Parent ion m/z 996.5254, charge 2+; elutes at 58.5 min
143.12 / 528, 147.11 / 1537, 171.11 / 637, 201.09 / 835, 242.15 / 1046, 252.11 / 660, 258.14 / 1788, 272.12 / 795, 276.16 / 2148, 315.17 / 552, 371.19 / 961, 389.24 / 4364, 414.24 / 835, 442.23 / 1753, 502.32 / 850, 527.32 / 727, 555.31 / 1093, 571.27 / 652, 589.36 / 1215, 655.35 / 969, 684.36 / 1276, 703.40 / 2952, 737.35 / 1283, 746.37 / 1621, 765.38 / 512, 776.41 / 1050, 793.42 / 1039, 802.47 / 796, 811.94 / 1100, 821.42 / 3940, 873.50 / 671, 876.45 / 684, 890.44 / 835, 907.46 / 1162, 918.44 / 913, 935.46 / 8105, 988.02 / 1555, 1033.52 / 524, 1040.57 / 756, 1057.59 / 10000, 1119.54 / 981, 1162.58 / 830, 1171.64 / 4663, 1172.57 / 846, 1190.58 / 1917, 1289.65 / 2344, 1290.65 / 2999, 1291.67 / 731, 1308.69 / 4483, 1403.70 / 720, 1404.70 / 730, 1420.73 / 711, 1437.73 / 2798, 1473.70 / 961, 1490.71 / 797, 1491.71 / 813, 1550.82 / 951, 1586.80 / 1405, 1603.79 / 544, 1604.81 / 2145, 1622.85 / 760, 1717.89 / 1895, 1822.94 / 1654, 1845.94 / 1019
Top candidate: GLAEALEHNPSAVNSILEK, 0.99
Elemental formula: C86H142N24O30
Calculated mass: 1991.0324 Da
Error: +1.9 ppm
Share of listed intensity explained: 87%
Bond coverage: 16 of 18
Source protein: eIF-2-alpha kinase activator GCN1 (SMACR_07644, A0A8S8ZWV6)
Fragment assignments: y1 (147.11), y2 (276.16), y3 (389.24), y4 (502.32), y5 (589.36), y6 (703.40), y7 (802.47), y8 (873.50), y10 (1057.59), y11 (1171.64), y12 (1308.69), y13 (1437.73), y14 (1550.82), b2 (171.11), b3 (242.15), b4 (371.19), b5 (442.23), b6 (555.31), b7 (684.36), b8 (821.42), b9 (935.46), b11 (1119.54), b12 (1190.58), b13 (1289.65), b14 (1403.70), b15 (1490.71), b16 (1603.79), b18 (1845.94), y2-H2O (258.14), y10-NH3 (1040.57), y12-NH3 (1291.67), y15-NH3 (1604.81), b9-NH3 (918.44), b12-H2O (1172.57), b15-NH3 (1473.70), b15-NH3^2 (737.35), b16-NH3 (1586.80), a2 (143.12), a5 (414.24), a6 (527.32), a8 (793.42), a9 (907.46), a12 (1162.58), parent-NH3^2 (988.02), internal AE (201.09), internal HN (252.11), internal AEA (272.12), internal NSI (315.17), b13+i (1290.65), b14+i (1404.70), b15+i (1491.71)

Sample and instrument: Sampled organism(s): Sordaria macrospora. Sample details: strain: R19027 (wild type); genotype: wild type; genome: PRJNA391581; material: mycelium; time: 7 days; medium: BMM liquid medium; method: trypsin digestion, pH 8. Proteins were proteolysed with trypsin.